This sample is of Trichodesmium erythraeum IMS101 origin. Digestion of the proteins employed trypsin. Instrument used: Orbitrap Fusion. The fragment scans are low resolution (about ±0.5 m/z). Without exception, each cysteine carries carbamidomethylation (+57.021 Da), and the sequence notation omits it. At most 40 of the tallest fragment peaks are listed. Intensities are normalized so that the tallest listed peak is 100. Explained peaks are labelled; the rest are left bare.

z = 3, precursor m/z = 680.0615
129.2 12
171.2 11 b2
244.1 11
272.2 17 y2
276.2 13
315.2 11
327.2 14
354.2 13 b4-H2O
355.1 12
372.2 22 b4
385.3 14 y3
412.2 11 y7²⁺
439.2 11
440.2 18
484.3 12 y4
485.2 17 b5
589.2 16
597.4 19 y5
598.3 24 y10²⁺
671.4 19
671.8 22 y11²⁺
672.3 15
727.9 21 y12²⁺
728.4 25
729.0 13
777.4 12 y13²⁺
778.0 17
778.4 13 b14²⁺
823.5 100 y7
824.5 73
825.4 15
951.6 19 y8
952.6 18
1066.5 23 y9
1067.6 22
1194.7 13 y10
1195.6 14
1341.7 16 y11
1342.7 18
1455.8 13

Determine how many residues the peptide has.
It contains 18 residues.

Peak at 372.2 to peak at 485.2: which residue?
The difference is 113.0, which corresponds to leucine or isoleucine (L/I), residue mass 113.1.

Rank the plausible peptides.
{"LGSNLVIFQDKPEIVIPR": "confident, 99%"}

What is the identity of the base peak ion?
The peak at m/z 823.5 is y7: the last 7 residues (PEIVIPR), charge 1+.